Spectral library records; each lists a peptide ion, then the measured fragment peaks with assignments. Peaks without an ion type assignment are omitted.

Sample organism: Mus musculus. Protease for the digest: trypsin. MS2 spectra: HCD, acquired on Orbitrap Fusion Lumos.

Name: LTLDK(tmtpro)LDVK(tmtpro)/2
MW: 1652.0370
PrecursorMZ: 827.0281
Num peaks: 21
187.1439 10 a2
215.1393 9 b2
305.2145 55 cleaved tag
451.3202 77 y1
550.3885 92 y2
605.9061 34 y5++
661.4234 19 LDK(tmtpro) internal
663.4199 13 y6++
665.4174 56 y3
719.9612 16 y7++
770.4831 11 y8++
778.5017 31 y4
818.0245 12 prec-H2O++
847.5624 13 a5
875.5535 40 b5
960.6418 15 a6
988.6385 33 b6
1103.6641 100 b7
1174.7374 12 a8
1184.7302 6 b8-H2O
1202.7338 32 b8
Confidence: 99%